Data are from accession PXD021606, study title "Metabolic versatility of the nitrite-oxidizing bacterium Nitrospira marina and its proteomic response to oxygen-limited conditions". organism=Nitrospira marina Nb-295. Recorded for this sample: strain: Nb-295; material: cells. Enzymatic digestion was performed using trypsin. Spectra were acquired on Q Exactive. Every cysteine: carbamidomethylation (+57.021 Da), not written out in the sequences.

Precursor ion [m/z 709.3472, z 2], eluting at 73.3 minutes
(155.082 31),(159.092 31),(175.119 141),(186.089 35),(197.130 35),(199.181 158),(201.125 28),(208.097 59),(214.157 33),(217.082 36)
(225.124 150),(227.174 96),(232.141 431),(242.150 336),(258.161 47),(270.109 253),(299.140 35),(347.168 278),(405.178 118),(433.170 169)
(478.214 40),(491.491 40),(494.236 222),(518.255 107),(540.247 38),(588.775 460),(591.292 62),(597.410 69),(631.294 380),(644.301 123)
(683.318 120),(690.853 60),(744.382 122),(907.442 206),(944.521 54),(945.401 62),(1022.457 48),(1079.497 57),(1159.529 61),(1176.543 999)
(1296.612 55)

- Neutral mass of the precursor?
  1416.680 Da, which is the difference m/z − 1.00728 multiplied by 2.

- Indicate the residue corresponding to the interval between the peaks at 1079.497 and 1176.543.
  The match is proline (P): gap 97.046, residue mass 97.053.

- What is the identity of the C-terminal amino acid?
  R (arginine).

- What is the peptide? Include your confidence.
  LQPGDYIHFN(deam)GR 0.99

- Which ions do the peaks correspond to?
  175.119 is y1, 232.141 is y2, 347.168 is y3, 494.236 is y4, 631.294 is y5, 744.382 is y6, 907.442 is y7, 1079.497 is y9, 540.247 is y9^2+, 1176.543 is y10, 588.775 is y10^2+, 242.150 is b2, 225.124 is b2-NH3, 214.157 is a2, 155.082 is PG internal, 270.109 is PGD internal, 433.170 is PGDY internal, 683.318 is PGDYIH internal

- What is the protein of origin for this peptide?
  Plastocyanin-like domain-containing protein (NITMOv2_4529, A0A0K2GIY6, Nitrospira moscoviensis), residues 1162 to 1173 (other genes whose proteins hold it: 1).

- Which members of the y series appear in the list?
  y1, y2, y3, y4, y5, y6, y7, y9 and y10.